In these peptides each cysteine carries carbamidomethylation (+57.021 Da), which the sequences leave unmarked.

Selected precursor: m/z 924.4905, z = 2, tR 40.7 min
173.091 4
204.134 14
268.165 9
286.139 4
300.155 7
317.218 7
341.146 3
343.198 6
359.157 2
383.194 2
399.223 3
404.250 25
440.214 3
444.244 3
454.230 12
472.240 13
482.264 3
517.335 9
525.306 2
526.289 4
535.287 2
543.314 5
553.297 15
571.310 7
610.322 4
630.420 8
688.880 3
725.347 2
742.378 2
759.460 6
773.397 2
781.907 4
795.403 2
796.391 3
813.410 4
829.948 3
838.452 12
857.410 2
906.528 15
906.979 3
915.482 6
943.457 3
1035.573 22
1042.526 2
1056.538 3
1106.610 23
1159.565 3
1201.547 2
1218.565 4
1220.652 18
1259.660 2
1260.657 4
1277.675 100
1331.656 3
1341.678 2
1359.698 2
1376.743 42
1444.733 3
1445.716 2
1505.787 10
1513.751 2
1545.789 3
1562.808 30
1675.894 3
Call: ATIGEVGNAEFELLSIGK
Probability correct: 0.99
Mass error: -0.6 ppm
Bond coverage: 15 of 17
Protein's organism: Ferrimicrobium acidiphilum
Residues whose order the peaks leave open: A1-T2, G17-K18
Explained peaks:
- y12, 1277.68
- y13, 1376.74
- y15, 1562.81
- y4, 404.25
- y10, 1106.61
- y9, 1035.57
- y11, 1220.65
- y8, 906.53
- b6-H2O, 553.30
- y2, 204.13
- b5, 472.24
- y16^2, 838.45
- b5-H2O, 454.23
- y14, 1505.79
- b3-H2O, 268.17
- y5, 517.34
- y6, 630.42
- internal-IGE, 300.16
- b6, 571.31
- y3, 317.22
- parent-H2O^2, 915.48
- y7, 759.46
- b4, 343.20
- a6, 543.31
- b9, 813.41
- y12-NH3, 1260.66
- internal-GEV, 286.14
- b7-H2O, 610.32
- b12, 1218.57
- y15^2, 781.91
- b2, 173.09
- b9-NH3, 796.39
- a5, 444.24
- y15-NH3, 1545.79
- internal-IGEV, 399.22
- b14, 1444.73
- y16, 1675.89
- b13, 1331.66
- y13^2, 688.88
- b12-NH3, 1201.55
- y12-H2O, 1259.66
- b9-H2O, 795.40
- b8-NH3, 725.35
- b15-H2O, 1513.75
- b8, 742.38
- y15-NH3^2, 773.40

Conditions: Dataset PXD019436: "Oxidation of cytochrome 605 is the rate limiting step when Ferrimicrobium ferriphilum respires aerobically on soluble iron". The specimen is from Ferrimicrobium acidiphilum DSM 19497. Sample conditions: strain: DSM 19497; material: cells. Digestion: trypsin. Acquired on Orbitrap Fusion with HCD.